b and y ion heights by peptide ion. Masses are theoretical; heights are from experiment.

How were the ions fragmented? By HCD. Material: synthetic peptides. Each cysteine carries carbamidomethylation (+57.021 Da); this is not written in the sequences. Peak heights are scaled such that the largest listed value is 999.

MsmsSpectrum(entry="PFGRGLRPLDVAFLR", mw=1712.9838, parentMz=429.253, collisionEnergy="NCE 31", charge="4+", x=np.array([175.119, 218.139, 245.128, 253.658, 288.203, 332.203, 370.545, 392.732, 403.568, 435.271, 465.774, 490.628, 506.309, 539.651, 555.314, 604.849, 628.877, 640.367, 720.404, 930.541]), rel=np.array([70, 25, 12, 10, 66, 11, 149, 13, 14, 188, 9, 195, 136, 999, 435, 107, 14, 83, 19, 13]), assignment=["y1", "y3++", "b2", "y4++", "y2", "b9+++", "b10+++", "b7++", "b11+++", "y3", "y8++", "y13+++", "y4", "y14+++", "b10++", "b11++", "y11++", "b12++", "y6", "y8"])

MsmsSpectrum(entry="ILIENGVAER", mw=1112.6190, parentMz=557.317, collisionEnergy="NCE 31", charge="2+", x=np.array([175.119, 227.175, 304.162, 323.169, 340.259, 375.199, 387.691, 444.233, 469.302, 474.267, 500.775, 531.289, 583.345, 640.366, 645.331, 774.374, 887.458, 1000.542]), rel=np.array([74, 646, 19, 2, 46, 90, 7, 39, 14, 35, 16, 151, 3, 3, 443, 716, 999, 160]), assignment=["y1", "b2", "y2", "y6++", "b3", "y3", "y7++", "y8++", "b4", "y4", "y9++", "y5", "b5", "b6", "y6", "y7", "y8", "y9"])

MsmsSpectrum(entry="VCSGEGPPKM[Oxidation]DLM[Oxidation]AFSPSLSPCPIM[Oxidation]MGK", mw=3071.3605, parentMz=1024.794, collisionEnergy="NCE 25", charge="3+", x=np.array([204.134, 260.106, 347.138, 404.160, 475.219, 482.210, 533.202, 590.224, 667.319, 687.277, 692.347, 710.835, 717.807, 753.325, 826.859, 870.375, 949.430, 1007.461, 1036.462, 1059.460, 1149.547, 1174.487, 1236.578, 1270.590, 1287.571, 1333.631, 1420.663, 1638.769, 1652.712, 1739.744]), rel=np.array([121, 297, 99, 49, 132, 168, 118, 109, 419, 57, 474, 126, 118, 275, 95, 198, 999, 139, 671, 79, 149, 67, 131, 195, 97, 895, 407, 72, 63, 137]), assignment=["y2", "b2", "b3", "b4", "y8++", "y4", "b5", "b6", "y12++", "b7", "y6", "y13++", "b13++", "b14++", "b15++", "b16++", "y8", "y18++", "y9", "b10", "y10", "b11", "y11", "y23++", "b12", "y12", "y13", "y15", "b15", "b16"])

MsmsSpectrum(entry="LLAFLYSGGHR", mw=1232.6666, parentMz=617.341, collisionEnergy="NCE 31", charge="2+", x=np.array([175.119, 227.175, 298.213, 312.178, 338.662, 369.199, 395.204, 426.221, 445.281, 468.738, 504.257, 513.253, 558.365, 560.799, 676.316, 721.428, 789.400, 936.469, 1007.506, 1120.590]), rel=np.array([111, 703, 411, 23, 25, 25, 58, 156, 166, 87, 120, 414, 19, 50, 999, 4, 652, 496, 813, 45]), assignment=["y1", "b2", "b3", "y2", "y6++", "y3", "y7++", "y4", "b4", "y8++", "y9++", "y5", "b5", "y10++", "y6", "b6", "y7", "y8", "y9", "y10"])

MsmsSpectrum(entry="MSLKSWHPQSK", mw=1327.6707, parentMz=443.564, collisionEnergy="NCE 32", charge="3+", x=np.array([147.113, 219.080, 230.132, 230.633, 234.145, 298.661, 332.164, 362.203, 367.189, 391.701, 435.217, 435.718, 459.256, 460.259, 499.264, 547.291, 548.274, 555.806, 591.790, 596.315, 599.322, 733.370, 782.394, 869.426, 870.429, 997.521]), rel=np.array([70, 117, 145, 27, 193, 41, 20, 72, 7, 13, 69, 46, 999, 206, 271, 27, 15, 70, 10, 112, 192, 8, 64, 262, 139, 72]), assignment=["y1", "b2", "y4++", "b4++", "y2", "y5++", "b3", "y3", "b6++", "y6++", "y7++", "b7++", "y4", "b4", "y8++", "b5", "b9++", "y9++", "b10++", "y5", "y10++", "b6", "y6", "y7", "b7", "y8"])

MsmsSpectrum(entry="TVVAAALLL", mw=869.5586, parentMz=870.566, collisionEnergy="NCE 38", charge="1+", x=np.array([132.102, 201.123, 245.186, 300.192, 371.229, 442.266, 513.303, 626.387]), rel=np.array([6, 999, 101, 668, 524, 591, 324, 36]), assignment=["y1", "b2", "y2", "b3", "b4", "b5", "b6", "b7"])

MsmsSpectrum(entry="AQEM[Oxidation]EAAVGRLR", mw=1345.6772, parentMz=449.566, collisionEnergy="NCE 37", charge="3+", x=np.array([175.119, 200.103, 222.656, 251.166, 288.203, 300.701, 329.146, 336.219, 371.738, 436.259, 501.326, 509.777, 574.298, 600.394, 638.327, 671.431, 742.468, 871.511]), rel=np.array([456, 460, 11, 83, 110, 122, 49, 360, 999, 727, 175, 200, 242, 137, 24, 141, 123, 71]), assignment=["y1", "b2", "y3++", "y4++", "y2", "y5++", "b3", "y6++", "y7++", "y8++", "y4", "y9++", "y10++", "y5", "y11++", "y6", "y7", "y8"])

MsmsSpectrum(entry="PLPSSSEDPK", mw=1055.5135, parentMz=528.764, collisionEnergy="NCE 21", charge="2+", x=np.array([147.113, 211.144, 244.166, 423.696, 480.238, 662.299, 749.331, 813.362, 846.384, 959.468]), rel=np.array([21, 626, 329, 617, 49, 14, 24, 217, 999, 17]), assignment=["y1", "b2", "y2", "y8++", "y9++", "y6", "y7", "b8", "y8", "y9"])

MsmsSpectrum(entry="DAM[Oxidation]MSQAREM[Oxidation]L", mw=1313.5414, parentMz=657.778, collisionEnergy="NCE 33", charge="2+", x=np.array([132.102, 187.071, 279.137, 334.107, 408.180, 465.147, 518.713, 552.179, 564.281, 564.746, 635.318, 763.377, 850.409, 907.376, 981.449, 1036.419, 1128.485]), rel=np.array([52, 265, 92, 623, 29, 98, 40, 43, 278, 124, 443, 361, 999, 56, 343, 56, 34]), assignment=["y1", "b2", "y2", "b3", "y3", "b4", "b9++", "b5", "y4", "y9++", "y5", "y6", "y7", "b8", "y8", "b9", "y9"])

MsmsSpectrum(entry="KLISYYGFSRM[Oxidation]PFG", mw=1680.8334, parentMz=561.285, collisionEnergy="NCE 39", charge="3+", x=np.array([223.108, 242.186, 320.160, 355.270, 442.302, 605.366, 608.330, 623.297, 681.847, 710.329, 768.429, 825.451, 857.397, 914.419]), rel=np.array([280, 137, 235, 214, 173, 999, 171, 70, 69, 265, 63, 157, 82, 145]), assignment=["y2", "b2", "y3", "b3", "b4", "b5", "b10++", "y5", "b11++", "y6", "b6", "b7", "y7", "y8"])

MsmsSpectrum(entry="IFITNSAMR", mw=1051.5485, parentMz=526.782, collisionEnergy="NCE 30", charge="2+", x=np.array([175.119, 261.160, 374.244, 377.197, 464.229, 578.271, 676.366, 679.319, 792.403, 939.472]), rel=np.array([94, 449, 23, 22, 50, 154, 15, 670, 999, 292]), assignment=["y1", "b2", "b3", "y3", "y4", "y5", "b6", "y6", "y7", "y8"])